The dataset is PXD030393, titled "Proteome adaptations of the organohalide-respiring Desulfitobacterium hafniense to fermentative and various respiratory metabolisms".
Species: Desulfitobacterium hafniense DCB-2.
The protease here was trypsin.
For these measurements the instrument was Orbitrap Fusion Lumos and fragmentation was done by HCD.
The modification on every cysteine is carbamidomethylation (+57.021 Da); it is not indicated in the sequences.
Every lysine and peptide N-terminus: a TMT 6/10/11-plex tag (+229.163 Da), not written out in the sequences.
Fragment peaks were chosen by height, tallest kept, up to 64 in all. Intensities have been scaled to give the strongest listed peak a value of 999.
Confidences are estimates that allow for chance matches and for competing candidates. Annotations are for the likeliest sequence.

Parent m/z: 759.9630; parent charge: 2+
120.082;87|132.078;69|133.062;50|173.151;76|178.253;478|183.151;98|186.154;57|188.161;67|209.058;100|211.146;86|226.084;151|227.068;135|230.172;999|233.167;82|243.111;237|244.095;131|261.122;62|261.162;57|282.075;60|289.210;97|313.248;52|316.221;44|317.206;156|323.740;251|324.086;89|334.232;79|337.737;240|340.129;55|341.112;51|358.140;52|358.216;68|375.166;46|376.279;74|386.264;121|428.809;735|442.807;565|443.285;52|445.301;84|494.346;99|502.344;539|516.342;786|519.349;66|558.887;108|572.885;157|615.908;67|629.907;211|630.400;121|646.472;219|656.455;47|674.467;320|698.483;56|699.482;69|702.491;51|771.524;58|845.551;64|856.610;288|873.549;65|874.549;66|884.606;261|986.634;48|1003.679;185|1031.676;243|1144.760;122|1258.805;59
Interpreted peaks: 133.062 y1 +N, 261.122 y2 +Q, 375.166 y3 +N, 317.206 b1 +S, 674.467 b2 +K, 771.524 b3 +P, 884.606 b4 +I, 442.807 b4^2+, 1031.676 b5 +F, 516.342 b5^2+, 1144.760 b6 +L, 572.885 b6^2+, 1258.805 b7 +N, 629.907 b7^2+, 243.111 y2-18, 244.095 y2-17, 358.140 y3-17, 656.455 b2-18, 289.210 a1, 646.472 a2, 856.610 a4, 1003.679 a5, 358.216 internal-PIF, 120.082 F immonium, 230.172 intact tag
Top candidate: SKPIFLNQN
Estimated probability: 99%
Elemental formula: C64[13C]8H117N15[15N]2O18; Explained intensity: 53%; Cleavages seen: 8 of 8; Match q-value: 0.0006; From protein: Superfamily I DNA/RNA helicase (Dhaf_0634, B8FV53); Location: 500-508; Taxon: Desulfitobacterium hafniense; Precursor neutral mass: 1517.911 Da; Order taken from the database: none